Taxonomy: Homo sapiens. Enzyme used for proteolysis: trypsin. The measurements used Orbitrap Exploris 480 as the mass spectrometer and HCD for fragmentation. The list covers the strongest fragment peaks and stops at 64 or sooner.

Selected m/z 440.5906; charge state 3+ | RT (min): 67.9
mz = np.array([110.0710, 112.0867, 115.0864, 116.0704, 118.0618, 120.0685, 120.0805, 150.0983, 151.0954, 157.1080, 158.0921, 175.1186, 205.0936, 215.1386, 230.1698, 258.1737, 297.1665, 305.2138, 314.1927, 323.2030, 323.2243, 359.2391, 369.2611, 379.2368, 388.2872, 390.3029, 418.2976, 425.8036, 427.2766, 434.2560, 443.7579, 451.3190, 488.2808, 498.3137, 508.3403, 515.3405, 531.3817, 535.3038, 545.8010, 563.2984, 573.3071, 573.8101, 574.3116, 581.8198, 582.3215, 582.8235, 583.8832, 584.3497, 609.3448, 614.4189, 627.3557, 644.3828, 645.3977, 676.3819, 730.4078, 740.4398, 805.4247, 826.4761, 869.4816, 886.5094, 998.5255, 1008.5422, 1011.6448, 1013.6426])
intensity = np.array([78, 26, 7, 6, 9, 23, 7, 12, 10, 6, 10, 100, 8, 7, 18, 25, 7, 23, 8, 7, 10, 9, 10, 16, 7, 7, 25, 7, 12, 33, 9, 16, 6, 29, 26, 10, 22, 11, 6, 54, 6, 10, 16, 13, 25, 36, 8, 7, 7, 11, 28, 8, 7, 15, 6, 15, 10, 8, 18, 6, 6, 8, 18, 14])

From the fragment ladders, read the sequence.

Precursor m/z = 440.5906, charge = 3+, neutral mass = 1318.750 Da.

y ladder, starting at 19.018 for water plus a proton, read from the C-terminus:
y1 175.1186: +156.1008 = R
y? 515.3405: +340.2219 = an unresolved gap
y? 644.3828: +129.0423 = E
y? 886.5094: +242.1266 = perhaps E + L/I (order unknown)
Remainder from the last y ion to MH+: 433.25 = E with the terminal +304.21

With a proton (1.007) as the starting point, the b ladder from the N-terminus reads:
b1 434.2560: +433.2487 = E with the terminal +304.21
b2 563.2984: +129.0424 = E
b3 676.3819: +113.0835 = L/I
b4 805.4247: +129.0428 = E

That gives (tmtpro)-EELE[340.2219]R; these steps do not settle the rest. I and L are not distinguished.

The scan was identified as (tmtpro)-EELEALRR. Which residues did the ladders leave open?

ALR accounts for the 340.2219 gap (calc. 340.222).
Total: 1318.753 Da calculated, 1318.750 Da from the precursor.

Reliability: 99%
What each peak is:
mz,ion
112.0867,Imm-R-NH3
157.1080,y1-H2O
158.0921,y1-NH3
175.1186,y1
258.1737,y4++
305.2138,cleaved tag
314.1927,y2-NH3
379.2368,y6++
427.2766,y3-NH3
434.2560,b1
443.7579,y7++
498.3137,y4-NH3
515.3405,y4
535.3038,a2
563.2984,b2
627.3557,y5-NH3
644.3828,y5
676.3819,b3
740.4398,y6-NH3
805.4247,b4
869.4816,y7-NH3
886.5094,y7